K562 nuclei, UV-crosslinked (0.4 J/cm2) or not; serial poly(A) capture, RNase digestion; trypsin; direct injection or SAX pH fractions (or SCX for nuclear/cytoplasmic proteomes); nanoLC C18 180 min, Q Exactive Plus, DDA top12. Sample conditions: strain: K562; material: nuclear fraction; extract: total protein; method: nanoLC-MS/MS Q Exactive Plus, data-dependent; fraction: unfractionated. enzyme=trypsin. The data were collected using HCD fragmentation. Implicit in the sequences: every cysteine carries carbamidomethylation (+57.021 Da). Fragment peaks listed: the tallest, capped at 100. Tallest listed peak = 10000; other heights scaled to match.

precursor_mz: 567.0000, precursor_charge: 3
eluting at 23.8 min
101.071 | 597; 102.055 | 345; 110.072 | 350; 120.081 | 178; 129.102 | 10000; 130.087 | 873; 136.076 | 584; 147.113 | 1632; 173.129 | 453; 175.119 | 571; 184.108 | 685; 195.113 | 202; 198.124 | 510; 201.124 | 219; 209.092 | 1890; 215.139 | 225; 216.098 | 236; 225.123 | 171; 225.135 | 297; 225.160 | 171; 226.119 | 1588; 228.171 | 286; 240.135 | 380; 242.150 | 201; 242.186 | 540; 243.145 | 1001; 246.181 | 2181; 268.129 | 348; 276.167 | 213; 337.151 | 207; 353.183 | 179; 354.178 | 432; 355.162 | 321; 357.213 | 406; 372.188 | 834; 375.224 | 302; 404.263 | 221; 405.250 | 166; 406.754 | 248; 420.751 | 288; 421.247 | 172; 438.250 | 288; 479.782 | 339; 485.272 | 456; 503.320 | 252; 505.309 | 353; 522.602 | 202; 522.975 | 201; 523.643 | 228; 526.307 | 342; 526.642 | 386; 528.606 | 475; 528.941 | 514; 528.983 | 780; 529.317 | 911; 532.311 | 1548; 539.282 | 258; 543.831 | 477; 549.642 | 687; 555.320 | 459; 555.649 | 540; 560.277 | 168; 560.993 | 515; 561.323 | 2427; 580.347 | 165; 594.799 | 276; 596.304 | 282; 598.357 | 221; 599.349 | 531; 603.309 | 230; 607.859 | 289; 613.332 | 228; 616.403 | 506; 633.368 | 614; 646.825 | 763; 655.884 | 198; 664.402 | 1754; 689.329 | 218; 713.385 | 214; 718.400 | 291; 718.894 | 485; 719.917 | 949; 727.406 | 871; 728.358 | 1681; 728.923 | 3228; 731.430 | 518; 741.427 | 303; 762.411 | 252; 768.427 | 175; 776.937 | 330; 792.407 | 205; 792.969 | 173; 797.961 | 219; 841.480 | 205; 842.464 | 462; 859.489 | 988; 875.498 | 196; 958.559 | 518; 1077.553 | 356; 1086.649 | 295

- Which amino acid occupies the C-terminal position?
  Lysine, symbol K.

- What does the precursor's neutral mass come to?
  1697.978 Da, where the mass equals 3 times (m/z − 1.00728).

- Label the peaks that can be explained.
  147.113 is y1, 246.181 is y2, 375.224 is y3, 503.320 is y4, 616.403 is y5, 731.430 is y6, 859.489 is y7, 958.559 is y8, 479.782 is y8^2+, 1086.649 is y9, 543.831 is y9^2+, 607.859 is y10^2+, 664.402 is y11^2+, 728.923 is y12^2+, 792.969 is y13^2+, 528.983 is y13^3+, 243.145 is b2, 372.188 is b3, 485.272 is b4, 613.332 is b5, 741.427 is b6, 420.751 is b7^2+, 727.406 is b12^2+, 776.937 is b13^2+, 129.102 is y1-H2O, 130.087 is y1-NH3, 228.171 is y2-H2O, 357.213 is y3-H2O, 841.480 is y7-H2O, 842.464 is y7-NH3, 421.247 is y7-H2O^2+, 599.349 is y10-NH3^2+, 655.884 is y11-NH3^2+, 719.917 is y12-H2O^2+, 225.135 is b2-H2O, 226.119 is b2-NH3, 354.178 is b3-H2O, 355.162 is b3-NH3, 596.304 is b5-NH3, 718.400 is b12-H2O^2+, 718.894 is b12-NH3^2+, 768.427 is b13-NH3^2+, 560.993 is precursor-H2O^3+, 561.323 is precursor-NH3^3+, 242.150 is int. LQ, 101.071 is immonium Q, 102.055 is immonium E, 529.317 is y13^3+ isotope

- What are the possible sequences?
  NKELQKVQDIKEVK
Reliability: 90%
Next best: nothing close
Another precursor seems to contribute: LKYSQSDLEQTKTR, 3+, precursor 566.30. Ions: 175.119 is y1, 242.186 is b2, 276.167 is y2, 404.263 is y3, 405.250 is b3, 505.309 is y4, 633.368 is y5, 762.411 is y6, 875.498 is y7, 1077.553 is y9